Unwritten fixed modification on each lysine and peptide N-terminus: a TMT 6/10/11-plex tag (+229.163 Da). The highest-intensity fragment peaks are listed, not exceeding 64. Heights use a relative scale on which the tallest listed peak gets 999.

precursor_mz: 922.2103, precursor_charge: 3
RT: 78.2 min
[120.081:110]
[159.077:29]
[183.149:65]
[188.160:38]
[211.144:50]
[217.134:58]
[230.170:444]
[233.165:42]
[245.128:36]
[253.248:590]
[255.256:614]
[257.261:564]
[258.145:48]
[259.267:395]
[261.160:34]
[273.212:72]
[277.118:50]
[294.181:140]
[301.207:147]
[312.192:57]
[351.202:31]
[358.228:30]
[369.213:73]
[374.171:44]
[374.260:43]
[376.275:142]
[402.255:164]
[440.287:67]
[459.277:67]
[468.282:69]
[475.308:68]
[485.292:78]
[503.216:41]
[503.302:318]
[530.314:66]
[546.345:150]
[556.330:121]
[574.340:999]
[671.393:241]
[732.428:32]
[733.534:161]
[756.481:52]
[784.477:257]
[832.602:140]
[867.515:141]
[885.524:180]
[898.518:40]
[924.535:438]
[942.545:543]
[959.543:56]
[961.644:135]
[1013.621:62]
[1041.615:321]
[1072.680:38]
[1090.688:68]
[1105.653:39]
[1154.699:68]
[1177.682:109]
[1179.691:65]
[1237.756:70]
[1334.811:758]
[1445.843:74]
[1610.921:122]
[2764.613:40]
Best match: ATTAPLTGVIFEPFEEVKK 99%
Modified residues: only the fixed ones | Chemical formula: C121[13C]12H213N24[15N]3O35 | Bond coverage: 18 of 18 | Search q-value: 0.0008 | Neutral mass: 2763.609 Da | Residues whose order the peaks leave open: none
Interpreted peaks:
[120.081:110] immonium F
[159.077:29] int(TG)
[183.149:65] int(PL-CO)
[188.160:38] ?
[211.144:50] int(PL)
[217.134:58] int(PF-CO)
[230.170:444] whole tag
[233.165:42] int(IF-CO)
[245.128:36] int(PF)
[253.248:590] ?
[255.256:614] ?
[257.261:564] ?
[258.145:48] int(TGV)
[259.267:395] ?
[261.160:34] int(IF)
[273.212:72] a1
[277.118:50] int(FE)
[294.181:140] int(PLT-H2O)
[301.207:147] b1
[312.192:57] int(PLT)
[351.202:31] ?
[358.228:30] ?
[369.213:73] int(PLTG)
[374.171:44] int(FEP)
[374.260:43] a2
[376.275:142] y1
[402.255:164] b2
[440.287:67] ?
[459.277:67] ?
[468.282:69] int(PLTGV)
[475.308:68] a3
[485.292:78] b3-H2O
[503.216:41] int(EPFE)
[503.302:318] b3
[530.314:66] ?
[546.345:150] a4
[556.330:121] b4-H2O
[574.340:999] b4
[671.393:241] b5
[732.428:32] y8(2+)
[733.534:161] y2
[756.481:52] a6
[784.477:257] b6
[832.602:140] y3
[867.515:141] b7-H2O
[885.524:180] b7
[898.518:40] ?
[924.535:438] b8-H2O
[942.545:543] b8
[959.543:56] int(PFEEVK)
[961.644:135] y4
[1013.621:62] a9
[1041.615:321] b9
[1072.680:38] y5-H2O
[1090.688:68] y5
[1105.653:39] ?
[1154.699:68] b10
[1177.682:109] ?
[1179.691:65] ?
[1237.756:70] y6
[1334.811:758] y7
[1445.843:74] y8-H2O
[1610.921:122] y9
[2764.613:40] precursor

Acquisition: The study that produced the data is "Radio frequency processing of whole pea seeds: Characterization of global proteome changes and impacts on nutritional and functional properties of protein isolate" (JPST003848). The sample derives from Lathyrus oleraceus subsp. oleraceus. The sample: material: seed protein isolate. Digest: trypsin. Source instrument: Q Exactive.